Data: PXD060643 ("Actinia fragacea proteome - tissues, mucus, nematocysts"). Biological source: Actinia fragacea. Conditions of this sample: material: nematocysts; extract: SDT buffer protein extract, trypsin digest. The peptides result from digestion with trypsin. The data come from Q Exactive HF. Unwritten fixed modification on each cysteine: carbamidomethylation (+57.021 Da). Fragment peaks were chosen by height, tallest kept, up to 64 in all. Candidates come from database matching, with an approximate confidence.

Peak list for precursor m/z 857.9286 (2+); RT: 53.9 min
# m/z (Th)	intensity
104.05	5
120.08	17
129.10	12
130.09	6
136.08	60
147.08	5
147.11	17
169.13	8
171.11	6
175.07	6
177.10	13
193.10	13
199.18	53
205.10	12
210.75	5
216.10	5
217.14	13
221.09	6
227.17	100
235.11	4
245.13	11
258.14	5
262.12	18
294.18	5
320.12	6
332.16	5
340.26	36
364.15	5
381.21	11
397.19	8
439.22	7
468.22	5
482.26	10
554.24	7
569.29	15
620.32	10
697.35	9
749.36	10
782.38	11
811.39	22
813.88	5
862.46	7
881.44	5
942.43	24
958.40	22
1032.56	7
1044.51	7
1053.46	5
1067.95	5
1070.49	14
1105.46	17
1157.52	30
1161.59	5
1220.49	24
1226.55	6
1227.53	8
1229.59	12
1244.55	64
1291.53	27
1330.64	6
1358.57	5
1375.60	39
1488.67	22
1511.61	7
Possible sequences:
#1 ILLMSSQMNQSTSFK - 99%
Modifications: none; Elemental formula: C73H123N19O24S2; Mass error: -0.2 ppm; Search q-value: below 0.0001; Protein: Uncharacterized protein LOC116305990 isoform X1 (LOC116305990, A0A6P8IWU0); Location: 166-180; Observed mass: 1713.843 Da
Peak identities:
| m/z | ion |
|---|---|
| 104.05 | M immonium |
| 120.08 | F immonium |
| 129.10 | y1-H2O |
| 130.09 | y1-NH3 |
| 147.08 | int. SS-CO |
| 147.11 | y1 |
| 175.07 | int. SS |
| 199.18 | a2 |
| 216.10 | int. SQ |
| 217.14 | int. LM-CO |
| 227.17 | b2 |
| 235.11 | int. SF |
| 245.13 | int. LM |
| 294.18 | y2 |
| 332.16 | int. LMS |
| 340.26 | b3 |
| 381.21 | y3 |
| 482.26 | y4 |
| 569.29 | y5 |
| 697.35 | y6 |
| 811.39 | y7 |
| 942.43 | y8 |
| 1053.46 | y9-NH3 |
| 1070.49 | y9 |
| 1157.52 | y10 |
| 1226.55 | y11-H2O |
| 1227.53 | y11-NH3 |
| 1244.55 | y11 |
| 1358.57 | y12-NH3 |
| 1375.60 | y12 |
| 1488.67 | y13 |
Probably mixed in: GFGYADFTSSEDYEK (2+), giving b2 205.10, b3 262.12, y3 439.22, y4 554.24, y8 958.40, y9 1105.46, y10 1220.49, y11 1291.53, y13 1511.61